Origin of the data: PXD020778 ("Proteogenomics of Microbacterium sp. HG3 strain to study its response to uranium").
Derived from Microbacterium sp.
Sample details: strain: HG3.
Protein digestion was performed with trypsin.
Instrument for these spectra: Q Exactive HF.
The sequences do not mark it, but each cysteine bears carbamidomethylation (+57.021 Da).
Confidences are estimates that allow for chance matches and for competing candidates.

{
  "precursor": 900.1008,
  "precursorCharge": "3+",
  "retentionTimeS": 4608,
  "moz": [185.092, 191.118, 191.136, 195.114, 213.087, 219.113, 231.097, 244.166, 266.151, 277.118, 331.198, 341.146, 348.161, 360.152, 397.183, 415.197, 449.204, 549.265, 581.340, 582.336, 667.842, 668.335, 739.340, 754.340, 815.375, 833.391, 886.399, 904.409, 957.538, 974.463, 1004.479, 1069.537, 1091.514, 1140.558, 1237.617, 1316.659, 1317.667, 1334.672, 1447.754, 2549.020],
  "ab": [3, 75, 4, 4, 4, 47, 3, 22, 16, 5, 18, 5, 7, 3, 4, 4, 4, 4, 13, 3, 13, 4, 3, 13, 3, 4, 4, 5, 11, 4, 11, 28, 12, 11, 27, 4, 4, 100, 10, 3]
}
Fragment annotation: y2+ (244.166), y3+ (331.198), y5+ (581.340), y9+ (1069.537), y10+ (1140.558), y11+ (1237.617), y12+ (1334.672), y12++ (667.842), y13+ (1447.754), y19++ (1004.479), b2+ (219.113), b3+ (348.161), b4+ (449.204), b10+ (833.391), b11+ (904.409), y12-H2O+ (1316.659), y12-NH3+ (1317.667), b10-H2O+ (815.375), b11-H2O+ (886.399), a2+ (191.118), int SP (185.092), int PP (195.114), int ET-H2O (213.087), int ET (231.097), int PPA (266.151), int FE (277.118), int PEFDHI (739.340)
Top candidate: AFETGAGGAAASMELPPAPEFDHISPK - very strong
Matched intensity: 86%
Cleavages seen: 14 of 26
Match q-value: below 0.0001
Measured neutral mass: 2697.281 Da